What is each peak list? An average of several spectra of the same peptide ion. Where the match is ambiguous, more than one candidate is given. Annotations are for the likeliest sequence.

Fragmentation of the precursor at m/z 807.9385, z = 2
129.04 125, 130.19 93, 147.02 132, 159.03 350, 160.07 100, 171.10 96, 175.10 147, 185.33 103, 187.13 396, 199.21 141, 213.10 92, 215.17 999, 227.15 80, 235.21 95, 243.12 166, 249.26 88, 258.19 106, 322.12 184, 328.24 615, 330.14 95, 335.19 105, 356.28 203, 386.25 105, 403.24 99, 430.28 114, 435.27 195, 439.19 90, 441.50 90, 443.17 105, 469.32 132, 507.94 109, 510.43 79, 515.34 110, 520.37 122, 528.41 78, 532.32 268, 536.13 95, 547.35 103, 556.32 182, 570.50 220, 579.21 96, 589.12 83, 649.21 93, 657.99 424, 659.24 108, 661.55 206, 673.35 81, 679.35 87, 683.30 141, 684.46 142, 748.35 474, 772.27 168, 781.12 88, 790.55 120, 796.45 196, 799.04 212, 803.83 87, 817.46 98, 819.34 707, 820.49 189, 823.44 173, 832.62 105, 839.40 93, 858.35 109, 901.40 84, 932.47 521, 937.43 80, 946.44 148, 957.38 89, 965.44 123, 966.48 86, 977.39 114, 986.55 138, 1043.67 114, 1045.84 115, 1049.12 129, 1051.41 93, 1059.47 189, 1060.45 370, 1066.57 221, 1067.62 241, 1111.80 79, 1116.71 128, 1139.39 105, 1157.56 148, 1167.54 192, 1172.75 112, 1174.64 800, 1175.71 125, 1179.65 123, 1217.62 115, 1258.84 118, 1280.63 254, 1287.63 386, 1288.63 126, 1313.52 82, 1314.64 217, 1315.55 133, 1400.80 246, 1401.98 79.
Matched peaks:
147.02 y1
187.13 a2
215.17 b2
258.19 y2-NH3
328.24 b3
386.25 y3-NH3
403.24 y3
532.32 y4
683.30 b6
748.35 y6
796.45 b7
799.04 precursor-H2O(2+)
819.34 y7
820.49 y7 iso1
932.47 y8
1060.45 y9
1066.57 b10-NH3
1157.56 y10-NH3
1174.64 y10
1175.71 y10 iso1
1287.63 y11
1288.63 y11 iso1
1400.80 y12
1401.98 y12 iso1
Proposed peptide: TLLINQLASEEQQK
Chance of being right: 99%
PTMs: none
Molecular formula: C69H119N19O25
Calculated monoisotopic mass: 1613.8625 Da
Source protein: Inner membrane transport protein RhmT (rhmT, P76470)
Protein's organism: Escherichia coli

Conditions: organism=Escherichia coli. Fragmented using HCD. The fragment scans are low resolution (about ±0.5 m/z).